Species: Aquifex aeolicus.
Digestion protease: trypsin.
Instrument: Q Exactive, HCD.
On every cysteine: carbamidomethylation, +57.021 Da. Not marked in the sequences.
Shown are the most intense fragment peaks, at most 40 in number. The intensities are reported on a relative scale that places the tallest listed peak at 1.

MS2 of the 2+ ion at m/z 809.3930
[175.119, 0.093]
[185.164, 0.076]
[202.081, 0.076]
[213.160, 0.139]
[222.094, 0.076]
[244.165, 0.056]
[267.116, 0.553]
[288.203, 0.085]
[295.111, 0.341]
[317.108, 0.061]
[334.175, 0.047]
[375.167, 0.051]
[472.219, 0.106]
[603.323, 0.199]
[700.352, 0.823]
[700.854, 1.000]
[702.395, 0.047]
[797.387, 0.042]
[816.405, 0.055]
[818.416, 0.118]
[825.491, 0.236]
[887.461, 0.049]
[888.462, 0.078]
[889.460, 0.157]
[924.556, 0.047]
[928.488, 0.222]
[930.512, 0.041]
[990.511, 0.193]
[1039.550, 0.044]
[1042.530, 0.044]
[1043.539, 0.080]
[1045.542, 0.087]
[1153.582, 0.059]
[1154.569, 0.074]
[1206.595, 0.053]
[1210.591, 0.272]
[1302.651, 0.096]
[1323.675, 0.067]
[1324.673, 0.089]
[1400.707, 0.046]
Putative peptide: MYIGYTANSLEEVK
Conf.: very likely
Close rivals: n/a
Mods: none
Theoretical neutral mass: 1616.7756 Da
Cleavages seen: 6 of 13
Taxon: Aquifex aeolicus
Measured neutral mass: 1616.771 Da
Order taken from the database: M1-Y2, N8-K14
Peak identities:
[175.119, 0.093] unassigned
[185.164, 0.076] unassigned
[202.081, 0.076] unassigned
[213.160, 0.139] unassigned
[222.094, 0.076] unassigned
[244.165, 0.056] unassigned
[267.116, 0.553] a2
[288.203, 0.085] unassigned
[295.111, 0.341] b2
[317.108, 0.061] unassigned
[334.175, 0.047] int(YIG)
[375.167, 0.051] unassigned
[472.219, 0.106] unassigned
[603.323, 0.199] unassigned
[700.352, 0.823] unassigned
[700.854, 1.000] unassigned
[702.395, 0.047] unassigned
[797.387, 0.042] unassigned
[816.405, 0.055] unassigned
[818.416, 0.118] y7
[825.491, 0.236] unassigned
[887.461, 0.049] unassigned
[888.462, 0.078] unassigned
[889.460, 0.157] y8
[924.556, 0.047] unassigned
[928.488, 0.222] unassigned
[930.512, 0.041] unassigned
[990.511, 0.193] y9
[1039.550, 0.044] unassigned
[1042.530, 0.044] unassigned
[1043.539, 0.080] unassigned
[1045.542, 0.087] unassigned
[1153.582, 0.059] y10
[1154.569, 0.074] unassigned
[1206.595, 0.053] unassigned
[1210.591, 0.272] y11
[1302.651, 0.096] unassigned
[1323.675, 0.067] y12
[1324.673, 0.089] y12 13C
[1400.707, 0.046] unassigned